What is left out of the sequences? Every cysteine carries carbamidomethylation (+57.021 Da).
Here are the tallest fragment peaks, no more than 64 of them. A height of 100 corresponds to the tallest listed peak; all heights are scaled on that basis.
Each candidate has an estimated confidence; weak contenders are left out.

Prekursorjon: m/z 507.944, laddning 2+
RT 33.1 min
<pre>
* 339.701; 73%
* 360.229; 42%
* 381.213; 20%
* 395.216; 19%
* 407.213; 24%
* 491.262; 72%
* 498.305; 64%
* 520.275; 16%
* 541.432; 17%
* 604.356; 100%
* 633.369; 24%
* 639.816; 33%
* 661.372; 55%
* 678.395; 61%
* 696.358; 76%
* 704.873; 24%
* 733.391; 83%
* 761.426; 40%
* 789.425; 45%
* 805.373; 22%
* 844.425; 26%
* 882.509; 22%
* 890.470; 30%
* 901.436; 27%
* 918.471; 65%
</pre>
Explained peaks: none made
Ranked matches: unknown

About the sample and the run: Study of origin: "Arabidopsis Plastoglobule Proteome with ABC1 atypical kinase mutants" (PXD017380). Source organism: Arabidopsis thaliana. Recorded for this sample: strain: Col-0; time: 2.5 weeks growth; medium: soil, 16 hour photoperiod. Enzyme: trypsin. MS/MS acquired on Q Exactive.